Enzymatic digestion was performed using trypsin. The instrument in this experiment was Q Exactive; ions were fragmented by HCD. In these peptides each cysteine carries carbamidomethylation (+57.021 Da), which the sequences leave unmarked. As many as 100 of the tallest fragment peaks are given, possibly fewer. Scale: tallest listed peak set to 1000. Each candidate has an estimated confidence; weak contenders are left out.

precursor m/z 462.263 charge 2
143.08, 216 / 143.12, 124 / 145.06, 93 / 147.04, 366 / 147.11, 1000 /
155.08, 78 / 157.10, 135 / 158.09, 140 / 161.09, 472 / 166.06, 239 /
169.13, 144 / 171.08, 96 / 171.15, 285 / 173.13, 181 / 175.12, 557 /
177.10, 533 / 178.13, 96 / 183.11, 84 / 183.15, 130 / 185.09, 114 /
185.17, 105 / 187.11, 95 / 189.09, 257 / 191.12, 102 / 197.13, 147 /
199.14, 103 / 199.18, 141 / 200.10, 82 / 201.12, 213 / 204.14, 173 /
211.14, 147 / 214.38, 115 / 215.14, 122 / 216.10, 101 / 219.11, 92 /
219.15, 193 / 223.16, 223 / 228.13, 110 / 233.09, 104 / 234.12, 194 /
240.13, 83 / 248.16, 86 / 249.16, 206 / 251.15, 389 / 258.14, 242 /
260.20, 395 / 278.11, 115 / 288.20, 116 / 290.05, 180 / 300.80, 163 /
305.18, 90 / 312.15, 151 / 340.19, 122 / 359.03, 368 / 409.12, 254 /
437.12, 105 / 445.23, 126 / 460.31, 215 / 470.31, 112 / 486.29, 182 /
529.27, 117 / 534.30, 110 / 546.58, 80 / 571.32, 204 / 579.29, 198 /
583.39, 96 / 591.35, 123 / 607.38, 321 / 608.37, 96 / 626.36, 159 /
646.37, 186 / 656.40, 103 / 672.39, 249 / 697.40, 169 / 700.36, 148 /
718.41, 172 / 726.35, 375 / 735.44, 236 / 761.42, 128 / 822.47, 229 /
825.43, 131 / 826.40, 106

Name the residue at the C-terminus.
Lysine [K].

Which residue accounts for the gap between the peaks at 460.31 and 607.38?
Subtraction gives 147.07, which matches the residue mass of phenylalanine (F) (147.07).

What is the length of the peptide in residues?
8 residues in total.

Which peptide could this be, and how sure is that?
TSQFSILK
Posterior probability: 0.99
Alternatives: none

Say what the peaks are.
147.11: y1, 260.20: y2, 460.31: y4, 607.38: y5, 735.44: y6, 822.47: y7, 189.09: b2, 718.41: y6-NH3, 171.08: b2-H2O, 161.09: a2

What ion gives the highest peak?
m/z: 147.11 | Ion: y1 | Description: the last residue (K), charge 1+

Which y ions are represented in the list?
y1, y2, y4, y5, y6 and y7.